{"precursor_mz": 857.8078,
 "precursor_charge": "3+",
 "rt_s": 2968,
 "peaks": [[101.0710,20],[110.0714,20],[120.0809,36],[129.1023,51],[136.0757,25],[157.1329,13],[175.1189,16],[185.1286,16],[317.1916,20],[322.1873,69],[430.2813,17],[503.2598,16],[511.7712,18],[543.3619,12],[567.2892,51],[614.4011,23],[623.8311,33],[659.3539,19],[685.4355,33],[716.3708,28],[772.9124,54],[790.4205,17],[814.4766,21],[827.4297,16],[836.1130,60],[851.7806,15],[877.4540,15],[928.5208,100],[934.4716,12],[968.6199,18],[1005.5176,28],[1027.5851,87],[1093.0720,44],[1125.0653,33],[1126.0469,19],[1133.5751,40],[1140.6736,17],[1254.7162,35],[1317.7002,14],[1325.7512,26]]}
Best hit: IARGTSGFSGAQLANLVNEAALLAAR
P(correct): 99%
Other candidates: none close
Chemical formula: C111H187N35O35 | Mass error: +3.4 ppm | Matched intensity: 68% | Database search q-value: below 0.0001 | Protein: ATP-dependent zinc metalloprotease FtsH (ftsH, B2UMY1) | Protein positions: 490-515 | Neutral mass: 2570.402 Da
Identified fragments: [(928.5208, "y9"), (1027.5851, "y10"), (772.9124, "b16^2"), (567.2892, "b12^2"), (1133.5751, "b12"), (120.0809, "immonium F"), (1254.7162, "y12"), (623.8311, "b13^2"), (685.4355, "y7"), (716.3708, "b15^2"), (1005.5176, "b11"), (1325.7512, "y13"), (614.4011, "y6"), (814.4766, "y8"), (101.0710, "immonium Q"), (317.1916, "y3"), (659.3539, "b14^2"), (430.2813, "y4"), (790.4205, "b8"), (1140.6736, "y11"), (185.1286, "b2"), (503.2598, "b11^2"), (175.1189, "y1"), (877.4540, "b9"), (1317.7002, "b14"), (157.1329, "a2"), (934.4716, "b10"), (543.3619, "y5")]

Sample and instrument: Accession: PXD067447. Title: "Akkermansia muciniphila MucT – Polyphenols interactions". The sample under study is from Akkermansia muciniphila ATCC BAA-835. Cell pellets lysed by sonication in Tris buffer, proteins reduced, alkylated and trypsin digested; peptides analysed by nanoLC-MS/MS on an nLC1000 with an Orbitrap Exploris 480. Recorded for this sample: strain: MucT (ATCC BAA-835); material: cells; medium: basal medium; treatment: vehicle control; time: 21 h. Enzymatic digestion was performed using trypsin. The fragmentation method was HCD, and the measurements were made on Orbitrap Exploris 480.